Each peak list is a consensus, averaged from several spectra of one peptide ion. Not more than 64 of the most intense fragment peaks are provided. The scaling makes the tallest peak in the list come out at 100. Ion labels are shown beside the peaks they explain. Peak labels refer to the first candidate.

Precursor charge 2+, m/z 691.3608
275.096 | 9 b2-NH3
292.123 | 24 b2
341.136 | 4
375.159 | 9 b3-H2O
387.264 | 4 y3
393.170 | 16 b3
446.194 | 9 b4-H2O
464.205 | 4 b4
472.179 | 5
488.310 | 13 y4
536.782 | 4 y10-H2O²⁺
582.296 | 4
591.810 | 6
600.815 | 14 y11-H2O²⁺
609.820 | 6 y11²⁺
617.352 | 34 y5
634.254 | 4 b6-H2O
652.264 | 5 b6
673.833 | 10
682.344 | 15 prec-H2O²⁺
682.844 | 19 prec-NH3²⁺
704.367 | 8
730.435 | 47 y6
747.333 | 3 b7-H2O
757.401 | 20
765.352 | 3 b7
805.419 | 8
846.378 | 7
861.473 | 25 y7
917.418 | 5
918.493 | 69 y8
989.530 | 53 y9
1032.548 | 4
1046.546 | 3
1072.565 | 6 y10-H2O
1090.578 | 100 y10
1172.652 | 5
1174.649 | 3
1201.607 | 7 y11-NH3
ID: YQTAGMLETVLR
Certainty: almost certain, 99%
Runners-up: nothing close
PTMs: none
Chemical formula: C60H100N16O19S
Theoretical neutral mass: 1380.7071 Da
Matched intensity: 85%
Bond coverage: 9 of 11

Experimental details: Species sampled: Zea mays. The fragments were produced by CID.